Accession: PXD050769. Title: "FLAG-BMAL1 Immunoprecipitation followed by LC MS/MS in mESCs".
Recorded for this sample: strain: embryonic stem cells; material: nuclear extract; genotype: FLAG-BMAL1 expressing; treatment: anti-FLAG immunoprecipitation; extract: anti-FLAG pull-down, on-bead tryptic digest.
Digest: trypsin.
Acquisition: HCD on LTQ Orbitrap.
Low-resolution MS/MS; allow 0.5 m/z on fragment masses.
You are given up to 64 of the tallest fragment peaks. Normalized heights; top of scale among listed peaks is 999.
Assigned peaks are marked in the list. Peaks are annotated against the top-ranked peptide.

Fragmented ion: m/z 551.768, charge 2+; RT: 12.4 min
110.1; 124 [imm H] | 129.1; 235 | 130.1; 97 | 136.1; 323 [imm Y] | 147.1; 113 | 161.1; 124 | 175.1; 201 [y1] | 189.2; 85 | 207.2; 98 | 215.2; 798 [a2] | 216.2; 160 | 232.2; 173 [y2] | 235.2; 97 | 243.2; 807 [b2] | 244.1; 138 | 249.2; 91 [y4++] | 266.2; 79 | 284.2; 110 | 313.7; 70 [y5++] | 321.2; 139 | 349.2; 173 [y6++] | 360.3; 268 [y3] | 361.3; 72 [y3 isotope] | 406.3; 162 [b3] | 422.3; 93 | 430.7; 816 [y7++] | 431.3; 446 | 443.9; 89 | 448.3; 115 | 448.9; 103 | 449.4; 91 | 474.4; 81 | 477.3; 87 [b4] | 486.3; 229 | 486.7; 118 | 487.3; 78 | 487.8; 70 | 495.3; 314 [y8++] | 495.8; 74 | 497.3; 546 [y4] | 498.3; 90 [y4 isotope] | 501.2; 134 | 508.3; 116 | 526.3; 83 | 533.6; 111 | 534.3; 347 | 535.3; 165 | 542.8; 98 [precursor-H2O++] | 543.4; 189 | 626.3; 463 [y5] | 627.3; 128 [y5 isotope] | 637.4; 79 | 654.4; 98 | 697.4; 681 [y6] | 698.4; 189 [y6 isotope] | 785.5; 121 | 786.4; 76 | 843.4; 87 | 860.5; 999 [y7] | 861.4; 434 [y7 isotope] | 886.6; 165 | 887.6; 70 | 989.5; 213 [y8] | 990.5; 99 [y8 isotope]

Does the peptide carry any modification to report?
No, there is none to report.

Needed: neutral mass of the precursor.
1101.521 Da = 2 × (m/z − 1.00728).

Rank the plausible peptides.
LEYAEHQGR - 0.99

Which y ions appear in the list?
y1, y2, y3, y4, y5, y6, y7 and y8.

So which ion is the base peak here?
m/z 860.5 is y7: the last 7 residues (YAEHQGR), charge 1+.

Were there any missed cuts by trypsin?
The peptide contains none.

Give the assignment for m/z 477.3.
Ion b4 is the peak at m/z 477.3: the first 4 residues (LEYA), charge 1+.